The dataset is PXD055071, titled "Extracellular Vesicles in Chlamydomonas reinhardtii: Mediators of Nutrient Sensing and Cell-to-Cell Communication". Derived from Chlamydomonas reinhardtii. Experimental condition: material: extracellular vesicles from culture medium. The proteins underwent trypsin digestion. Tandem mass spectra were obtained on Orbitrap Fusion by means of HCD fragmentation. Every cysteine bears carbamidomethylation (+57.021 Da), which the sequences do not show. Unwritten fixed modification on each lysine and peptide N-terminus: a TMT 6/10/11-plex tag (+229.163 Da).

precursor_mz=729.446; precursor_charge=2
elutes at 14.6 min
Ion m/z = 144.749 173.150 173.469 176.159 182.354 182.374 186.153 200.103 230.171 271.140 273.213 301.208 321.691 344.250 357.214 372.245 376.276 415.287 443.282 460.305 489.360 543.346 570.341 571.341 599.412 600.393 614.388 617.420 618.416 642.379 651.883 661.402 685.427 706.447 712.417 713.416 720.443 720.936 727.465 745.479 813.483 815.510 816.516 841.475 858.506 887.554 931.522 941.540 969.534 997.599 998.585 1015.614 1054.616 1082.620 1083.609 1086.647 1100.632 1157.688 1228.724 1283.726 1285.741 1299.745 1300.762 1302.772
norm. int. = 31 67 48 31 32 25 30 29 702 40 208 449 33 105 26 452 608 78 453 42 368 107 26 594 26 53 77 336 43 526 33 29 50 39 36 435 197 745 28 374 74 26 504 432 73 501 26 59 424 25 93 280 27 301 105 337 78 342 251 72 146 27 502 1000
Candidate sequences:
* AAAQAAQQLK, probability 0.99
Mods: only the fixed ones
Elemental formula: C58[13C]8H114N16[15N]2O18
Theoretical neutral mass: 1456.8768 Da
Explained intensity: 78%
Bond coverage: 9 of 9
Source protein: 1,3-beta-glucan synthase (CHLRE_13g574900v5, A0A2K3CZX6)
Residues: 1156-1165
Taxon: Chlamydomonas reinhardtii
Observed mass: 1456.877 Da
Stretches of unproven order: none
Matched peaks:
- y1+, 376.276
- y2+, 489.360
- y3+, 617.420
- y4+, 745.479
- y5+, 816.516
- y6+, 887.554
- y7+, 1015.614
- y8+, 1086.647
- y9+, 1157.688
- b1+, 301.208
- b2+, 372.245
- b3+, 443.282
- b4+, 571.341
- b5+, 642.379
- b6+, 713.416
- b7+, 841.475
- b8+, 969.534
- b9+, 1082.620
- y3-H2O+, 599.412
- y3-NH3+, 600.393
- y4-H2O+, 727.465
- y7-NH3+, 998.585
- a1+, 273.213
- a2+, 344.250
- a3+, 415.287
- a4+, 543.346
- a5+, 614.388
- a7+, 813.483
- a8+, 941.540
- precursor-H2O++, 720.443
- precursor-NH3++, 720.936
- internal AQ, 200.103
- internal AAQ, 271.140
- intact tag, 230.171